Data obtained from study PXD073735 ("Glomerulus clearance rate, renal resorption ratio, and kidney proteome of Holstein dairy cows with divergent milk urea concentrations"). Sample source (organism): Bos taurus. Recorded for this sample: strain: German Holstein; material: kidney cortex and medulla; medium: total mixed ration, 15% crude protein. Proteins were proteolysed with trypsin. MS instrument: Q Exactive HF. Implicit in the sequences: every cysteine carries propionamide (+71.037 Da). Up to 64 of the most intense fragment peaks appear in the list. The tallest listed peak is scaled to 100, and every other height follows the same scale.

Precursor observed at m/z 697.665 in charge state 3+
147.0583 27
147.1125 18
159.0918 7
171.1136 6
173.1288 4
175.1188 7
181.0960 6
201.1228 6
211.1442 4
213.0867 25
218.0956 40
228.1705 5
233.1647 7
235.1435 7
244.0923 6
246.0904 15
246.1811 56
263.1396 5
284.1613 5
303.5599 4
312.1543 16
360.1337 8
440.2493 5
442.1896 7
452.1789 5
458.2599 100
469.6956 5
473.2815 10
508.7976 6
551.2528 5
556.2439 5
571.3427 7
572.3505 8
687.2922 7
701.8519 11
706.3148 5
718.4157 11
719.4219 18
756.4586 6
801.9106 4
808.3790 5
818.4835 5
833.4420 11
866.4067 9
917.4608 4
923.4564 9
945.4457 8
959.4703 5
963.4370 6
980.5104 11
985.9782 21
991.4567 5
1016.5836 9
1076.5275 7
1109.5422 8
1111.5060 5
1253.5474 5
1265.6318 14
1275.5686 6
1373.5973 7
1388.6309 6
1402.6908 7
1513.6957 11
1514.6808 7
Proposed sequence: CANETVHGVEFDFIPDVK (0.99)
Mods: only the fixed ones | Share of listed intensity explained: 64% | Bonds covered: 14 of 17 | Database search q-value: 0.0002 | Protein match: Phosphoserine aminotransferase (PSAT1, A0A3S5ZPF7) | Location: 220-237 | Species: Bos taurus | Precursor neutral mass: 2089.973 Da | Stretches of unproven order: C1-A2, T5-V6, P15-D16
Assigned peaks: y1 (147.1125), y2 (246.1811), y4 (458.2599), y5 (571.3427), y6 (718.4157), y7 (833.4420), y8 (980.5104), y9 (1109.5422), y11 (1265.6318), y12 (1402.6908), y12²⁺ (701.8519), y14²⁺ (801.9106), y16²⁺ (923.4564), b2 (246.0904), b3 (360.1337), b8²⁺ (442.1896), b10²⁺ (556.2439), b12²⁺ (687.2922), y2-H2O (228.1705), y4-H2O (440.2493), a1 (147.0583), a2 (218.0956), int. TV-CO (173.1288), int. TV (201.1228), int. IP (211.1442), int. PD (213.0867), int. NE (244.0923), int. PDV (312.1543)